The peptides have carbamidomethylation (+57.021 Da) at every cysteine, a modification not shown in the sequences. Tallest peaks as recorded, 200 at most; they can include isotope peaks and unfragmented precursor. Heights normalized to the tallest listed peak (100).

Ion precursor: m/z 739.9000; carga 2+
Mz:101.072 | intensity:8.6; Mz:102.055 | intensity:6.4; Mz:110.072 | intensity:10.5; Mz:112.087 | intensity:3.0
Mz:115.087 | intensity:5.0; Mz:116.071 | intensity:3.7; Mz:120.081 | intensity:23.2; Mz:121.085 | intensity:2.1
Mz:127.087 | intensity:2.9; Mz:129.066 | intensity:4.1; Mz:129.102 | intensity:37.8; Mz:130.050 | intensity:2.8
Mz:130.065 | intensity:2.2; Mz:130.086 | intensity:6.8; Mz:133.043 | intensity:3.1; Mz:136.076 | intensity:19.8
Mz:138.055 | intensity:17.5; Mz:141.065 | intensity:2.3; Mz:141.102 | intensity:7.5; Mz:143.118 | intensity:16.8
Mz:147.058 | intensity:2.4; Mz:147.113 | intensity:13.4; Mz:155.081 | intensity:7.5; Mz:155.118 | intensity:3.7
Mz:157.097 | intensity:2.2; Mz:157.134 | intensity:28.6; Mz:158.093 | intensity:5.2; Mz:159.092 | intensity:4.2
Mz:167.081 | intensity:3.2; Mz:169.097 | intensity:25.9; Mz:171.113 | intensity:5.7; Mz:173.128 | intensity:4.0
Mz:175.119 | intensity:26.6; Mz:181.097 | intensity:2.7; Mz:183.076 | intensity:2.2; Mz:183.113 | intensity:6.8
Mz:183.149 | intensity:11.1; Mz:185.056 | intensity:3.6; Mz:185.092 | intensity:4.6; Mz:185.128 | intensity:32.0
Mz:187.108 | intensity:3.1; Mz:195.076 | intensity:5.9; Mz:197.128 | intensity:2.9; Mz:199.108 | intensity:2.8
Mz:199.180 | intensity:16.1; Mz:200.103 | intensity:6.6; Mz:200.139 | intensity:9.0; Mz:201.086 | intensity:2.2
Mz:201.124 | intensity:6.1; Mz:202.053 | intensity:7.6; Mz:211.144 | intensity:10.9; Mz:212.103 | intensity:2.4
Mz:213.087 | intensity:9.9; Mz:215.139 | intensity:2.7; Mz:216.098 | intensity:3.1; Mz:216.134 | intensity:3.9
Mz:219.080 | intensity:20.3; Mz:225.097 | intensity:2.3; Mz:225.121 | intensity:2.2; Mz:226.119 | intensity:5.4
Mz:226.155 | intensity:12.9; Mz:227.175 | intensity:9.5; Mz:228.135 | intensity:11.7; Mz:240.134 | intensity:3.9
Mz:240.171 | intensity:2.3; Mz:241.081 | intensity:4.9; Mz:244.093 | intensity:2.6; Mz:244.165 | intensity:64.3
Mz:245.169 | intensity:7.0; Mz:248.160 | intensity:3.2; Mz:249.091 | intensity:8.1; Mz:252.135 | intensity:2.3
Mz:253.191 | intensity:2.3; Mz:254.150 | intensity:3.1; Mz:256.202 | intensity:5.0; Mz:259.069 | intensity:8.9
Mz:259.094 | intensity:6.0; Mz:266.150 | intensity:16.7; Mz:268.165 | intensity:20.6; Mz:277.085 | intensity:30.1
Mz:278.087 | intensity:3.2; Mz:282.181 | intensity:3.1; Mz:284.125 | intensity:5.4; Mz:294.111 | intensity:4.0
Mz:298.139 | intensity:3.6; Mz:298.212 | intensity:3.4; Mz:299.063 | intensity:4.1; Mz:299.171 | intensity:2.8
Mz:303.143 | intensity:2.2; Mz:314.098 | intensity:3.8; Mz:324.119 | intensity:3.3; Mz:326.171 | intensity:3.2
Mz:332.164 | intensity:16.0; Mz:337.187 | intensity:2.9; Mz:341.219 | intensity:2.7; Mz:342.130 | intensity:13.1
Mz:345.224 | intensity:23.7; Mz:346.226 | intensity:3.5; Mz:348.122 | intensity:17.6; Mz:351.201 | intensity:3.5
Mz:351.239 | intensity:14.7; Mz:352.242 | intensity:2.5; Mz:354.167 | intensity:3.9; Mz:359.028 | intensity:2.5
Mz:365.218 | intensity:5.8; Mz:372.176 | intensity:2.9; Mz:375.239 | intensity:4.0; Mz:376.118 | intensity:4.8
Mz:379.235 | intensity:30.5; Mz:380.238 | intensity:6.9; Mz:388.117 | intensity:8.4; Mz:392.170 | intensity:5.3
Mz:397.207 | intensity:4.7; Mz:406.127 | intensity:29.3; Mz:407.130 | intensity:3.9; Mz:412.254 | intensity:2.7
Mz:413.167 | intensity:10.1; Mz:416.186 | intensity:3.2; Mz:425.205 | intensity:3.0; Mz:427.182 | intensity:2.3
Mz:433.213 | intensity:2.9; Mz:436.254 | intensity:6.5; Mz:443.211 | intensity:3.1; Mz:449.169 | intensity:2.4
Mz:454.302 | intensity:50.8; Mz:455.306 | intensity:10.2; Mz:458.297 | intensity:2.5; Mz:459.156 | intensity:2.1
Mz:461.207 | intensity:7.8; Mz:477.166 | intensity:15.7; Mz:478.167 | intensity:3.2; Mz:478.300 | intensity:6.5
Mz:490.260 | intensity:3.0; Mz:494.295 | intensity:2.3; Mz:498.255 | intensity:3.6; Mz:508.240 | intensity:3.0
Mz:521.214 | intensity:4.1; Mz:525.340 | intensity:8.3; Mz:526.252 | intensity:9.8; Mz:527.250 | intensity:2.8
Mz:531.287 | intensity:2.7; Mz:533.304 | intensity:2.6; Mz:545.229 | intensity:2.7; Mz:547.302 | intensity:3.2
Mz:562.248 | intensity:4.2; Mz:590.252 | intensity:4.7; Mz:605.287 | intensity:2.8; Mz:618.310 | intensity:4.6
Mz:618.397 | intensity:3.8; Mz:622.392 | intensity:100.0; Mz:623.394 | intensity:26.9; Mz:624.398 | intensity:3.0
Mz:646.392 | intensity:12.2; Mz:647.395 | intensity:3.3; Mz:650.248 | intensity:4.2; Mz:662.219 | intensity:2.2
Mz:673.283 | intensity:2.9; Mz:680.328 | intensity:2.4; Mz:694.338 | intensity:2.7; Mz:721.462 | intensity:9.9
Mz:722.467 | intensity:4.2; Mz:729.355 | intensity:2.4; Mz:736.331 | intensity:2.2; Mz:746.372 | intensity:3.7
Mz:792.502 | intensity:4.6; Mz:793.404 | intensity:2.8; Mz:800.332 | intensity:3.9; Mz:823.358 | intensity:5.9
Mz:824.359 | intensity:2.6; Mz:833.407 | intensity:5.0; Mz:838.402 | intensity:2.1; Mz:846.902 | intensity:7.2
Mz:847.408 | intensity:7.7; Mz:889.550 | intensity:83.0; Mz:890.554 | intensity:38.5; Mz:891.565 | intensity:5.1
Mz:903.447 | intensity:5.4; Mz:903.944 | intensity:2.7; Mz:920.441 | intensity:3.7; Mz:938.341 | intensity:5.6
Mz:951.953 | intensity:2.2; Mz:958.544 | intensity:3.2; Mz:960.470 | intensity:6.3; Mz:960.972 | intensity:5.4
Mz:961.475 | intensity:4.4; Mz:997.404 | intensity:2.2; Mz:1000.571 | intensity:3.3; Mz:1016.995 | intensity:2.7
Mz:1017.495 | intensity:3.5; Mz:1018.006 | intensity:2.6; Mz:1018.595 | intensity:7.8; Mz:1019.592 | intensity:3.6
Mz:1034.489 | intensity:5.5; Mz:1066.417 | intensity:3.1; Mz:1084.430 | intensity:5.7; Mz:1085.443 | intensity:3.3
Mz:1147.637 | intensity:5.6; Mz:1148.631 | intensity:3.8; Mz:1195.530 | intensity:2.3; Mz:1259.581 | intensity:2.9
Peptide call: IAM[+15.9949]EEPAVPAPLPK - very strong, 99%
Mods: oxidation on M3; Chemical formula: C67H111N15O20S; Error: +0.3 ppm; Matched intensity: 49%; Order not fixed by the main ion series: I1-A2, P11-L12
Interpreted peaks:
m/z 147.113: y(1)
m/z 244.165: y(2)
m/z 454.302: y(4)
m/z 525.340: y(5)
m/z 622.392: y(6)
m/z 721.462: y(7)
m/z 792.502: y(8)
m/z 889.550: y(9)
m/z 1018.595: y(10)
m/z 1147.637: y(11)
m/z 185.128: b(2)
m/z 332.164: b(3)
m/z 461.207: b(4)
m/z 590.252: b(5)
m/z 129.102: y(1)-H2O
m/z 130.086: y(1)-NH3
m/z 226.155: y(2)-H2O
m/z 268.165: b(3)-CH4SO
m/z 397.207: b(4)-CH4SO
m/z 526.252: b(5)-CH4SO
m/z 694.338: b(7)-CH4SO
m/z 793.404: b(8)-CH4SO
m/z 157.134: a(2)
m/z 433.213: a(4)
m/z 266.150: internal PAP
m/z 282.181: internal APL
m/z 298.139: internal EPA
m/z 348.122: internal AM[+15.9949]E
m/z 365.218: internal PAVP
m/z 379.235: internal PAPL
m/z 388.117: internal M[+15.9949]EE-H2O
m/z 406.127: internal M[+15.9949]EE
m/z 427.182: internal EEPA
m/z 436.254: internal PAVPA
m/z 477.166: internal AM[+15.9949]EE
m/z 102.055: immonium E
m/z 245.169: y(2)+i
m/z 380.238: internal PAPL+i
m/z 407.130: internal M[+15.9949]EE+i
m/z 455.306: y(4)+i
m/z 478.167: internal AM[+15.9949]EE+i
m/z 527.250: b(5)-CH4SO+i
m/z 623.394: y(6)+i
m/z 624.398: y(6)+2i
m/z 722.467: y(7)+i
m/z 890.554: y(9)+i
m/z 891.565: y(9)+2i
m/z 1019.592: y(10)+i
m/z 1148.631: y(11)+i

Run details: Material from Homo sapiens was analysed. Sample details: material: peripheral blood mononuclear cells; treatment: inflammatory stimulation plus dexamethasone; extract: nuclear proteins; method: Q Exactive LC-MS/MS. Fragmentation type: HCD.